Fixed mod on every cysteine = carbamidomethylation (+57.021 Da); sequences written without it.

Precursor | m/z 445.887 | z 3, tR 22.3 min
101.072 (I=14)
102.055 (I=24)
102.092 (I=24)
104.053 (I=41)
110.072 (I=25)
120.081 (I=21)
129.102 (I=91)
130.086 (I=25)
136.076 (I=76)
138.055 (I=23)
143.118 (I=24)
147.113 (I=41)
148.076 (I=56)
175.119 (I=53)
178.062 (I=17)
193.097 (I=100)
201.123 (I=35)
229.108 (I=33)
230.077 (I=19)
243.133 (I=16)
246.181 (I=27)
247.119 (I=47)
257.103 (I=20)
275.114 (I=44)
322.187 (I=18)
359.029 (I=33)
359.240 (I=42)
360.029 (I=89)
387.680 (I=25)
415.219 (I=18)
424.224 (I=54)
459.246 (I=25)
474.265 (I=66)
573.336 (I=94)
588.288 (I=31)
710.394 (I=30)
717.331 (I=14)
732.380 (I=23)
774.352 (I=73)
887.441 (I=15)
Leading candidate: QEMSKDLEEVK
P(correct): 0.90
Mods: none | Formula: C55H94N14O22S | Calculated monoisotopic mass: 1334.6388 Da | Intensity explained: 23%
Peak labels:
* 101.07 = a1
* 102.06 = immonium E
* 104.05 = immonium M
* 129.10 = y1-H2O
* 130.09 = y1-NH3
* 147.11 = y1
* 246.18 = y2
* 474.27 = y8^2
* 732.38 = y6

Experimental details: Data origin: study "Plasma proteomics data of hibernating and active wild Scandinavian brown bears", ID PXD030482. The sample was obtained from Ursus arctos arctos. Plasma proteomics of wild subadult Scandinavian brown bears sampled during hibernation (winter) and in the active state (summer). Paired winter and summer samples from the same bears allow identification of proteins linked to hibernation physiology. Experimental condition: material: blood plasma (EDTA); extract: 50K MWCO filter permeate. The protease used was trypsin. The spectra come from Q Exactive HF, and fragmentation was by HCD.